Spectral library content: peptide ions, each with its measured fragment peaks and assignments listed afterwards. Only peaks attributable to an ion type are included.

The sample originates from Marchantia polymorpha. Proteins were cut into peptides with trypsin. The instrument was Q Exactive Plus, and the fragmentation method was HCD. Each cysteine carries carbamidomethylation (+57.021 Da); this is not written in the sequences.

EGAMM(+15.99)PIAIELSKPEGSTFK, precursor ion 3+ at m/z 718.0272
102.055;7 = a1
104.053;9 = imm(M)
120.081;11 = imm(F)
129.102;30 = y1-18
130.086;5 = y1-17
147.112;10 = y1
157.133;4 = int(IA-28)
159.076;3 = a2
169.060;5 = b2-18
183.148;22 = int(PI-28)
185.128;5 = int(IA)
187.071;12 = b2
201.123;3 = int(LS)
203.084;4 = int(AM)
211.143;13 = int(PI)
216.133;9 = int(SK)
227.102;2 = int(PE)
240.097;7 = b3-18
245.094;4 = int(M(+15.99)P)
258.107;28 = b3
260.106;3 = int(GAM)
279.082;9 = int(MM(+15.99))
282.180;27 = int(PIA)
294.180;7 = y2
314.172;4 = int(AIE)
350.119;3 = int(AMM(+15.99))
358.178;5 = int(M(+15.99)PI)
361.152;2 = a4
371.137;49 = b4-18
383.189;4 = y7(2+)
389.147;5 = b4
395.267;7 = int(PIAI)
427.253;3 = int(IAIE)
429.215;4 = int(M(+15.99)PIA)
447.241;3 = y8(2+)
472.184;6 = b5-64
518.170;12 = b5-18
524.306;11 = int(PIAIE)
536.184;3 = b5
539.282;8 = y5
547.297;4 = y10(2+)
611.818;7 = y11(2+)
637.389;6 = int(PIAIEL)
668.359;7 = y12(2+)
696.695;3 = precursor-64(3+)
703.877;27 = y13(2+)
747.359;3 = y7-18
760.422;8 = y14(2+)
765.375;51 = y7
799.944;4 = y15-18(2+)
800.449;5 = y15-18(2+) M+1
808.945;100 = y15(2+)
850.463;10 = y16-64(2+)
882.464;15 = y16(2+)
893.469;10 = y8
980.500;20 = y9
1093.585;14 = y10
1204.609;3 = y11-18
1222.628;21 = y11
1335.707;10 = y12
1406.745;11 = y13
Match confidence: 99%

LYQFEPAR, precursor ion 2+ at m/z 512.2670
101.071;28 = imm(Q)
102.055;7 = imm(E)
120.081;5 = imm(F)
136.075;100 = imm(Y)
175.119;18 = y1
229.128;2 = y2-17
246.154;2 = y2
248.139;4 = int(QF-28)
249.159;94 = a2
276.132;1 = int(QF)
277.154;21 = b2
292.128;17 = int(YQ)
325.196;1 = y3-18
326.181;16 = y3-17
343.208;60 = y3
365.186;41 = y6-18(2+)
374.191;3 = y6(2+)
405.214;7 = b3
439.198;2 = int(YQF)
447.210;2 = y7-17(2+)
454.240;6 = y4-18
455.723;3 = y7(2+)
472.250;24 = y4
619.318;90 = y5
729.366;14 = y6-18
730.351;26 = y6-17
747.375;99 = y6
761.346;2 = b6-17
910.438;18 = y7
Match confidence: 99%